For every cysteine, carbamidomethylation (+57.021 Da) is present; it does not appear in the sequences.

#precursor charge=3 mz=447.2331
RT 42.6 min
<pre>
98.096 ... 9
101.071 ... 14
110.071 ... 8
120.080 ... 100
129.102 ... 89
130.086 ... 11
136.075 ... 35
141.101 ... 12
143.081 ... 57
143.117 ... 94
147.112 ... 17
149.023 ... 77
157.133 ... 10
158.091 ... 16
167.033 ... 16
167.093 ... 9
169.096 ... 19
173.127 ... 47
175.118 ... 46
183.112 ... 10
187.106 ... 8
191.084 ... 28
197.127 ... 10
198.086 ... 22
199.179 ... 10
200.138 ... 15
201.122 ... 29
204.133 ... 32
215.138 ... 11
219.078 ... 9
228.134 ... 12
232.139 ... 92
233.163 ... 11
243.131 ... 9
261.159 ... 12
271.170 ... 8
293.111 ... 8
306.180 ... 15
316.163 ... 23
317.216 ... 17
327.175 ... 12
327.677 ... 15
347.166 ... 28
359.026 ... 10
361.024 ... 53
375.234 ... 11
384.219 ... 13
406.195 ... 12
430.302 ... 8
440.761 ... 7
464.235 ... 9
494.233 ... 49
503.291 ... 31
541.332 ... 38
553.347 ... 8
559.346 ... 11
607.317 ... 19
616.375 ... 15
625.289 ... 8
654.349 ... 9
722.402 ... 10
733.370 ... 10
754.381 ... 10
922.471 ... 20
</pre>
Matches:
* SMAKPAFLFDGR (0.99)
Mods: none
Molecular formula: C61H94N16O16S
Theoretical neutral mass: 1338.6754 Da
Error: +1.5 ppm
Matched intensity: 30%
Residues whose order the peaks leave open: S1-M2, A3-K4, P5-A6
Peaks accounted for: 120.08 (imm(F)); 158.09 (y1-NH3); 175.12 (y1); 191.08 (a2); 219.08 (b2); 232.14 (y2); 316.16 (internal PAF); 347.17 (y3); 494.23 (y4); 607.32 (y5); 733.37 (b7); 754.38 (y6); 922.47 (y8)

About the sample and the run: The sample material stems from Phaeodactylum tricornutum. Proteolysis: trypsin. What were the spectra measured on? Q Exactive Plus.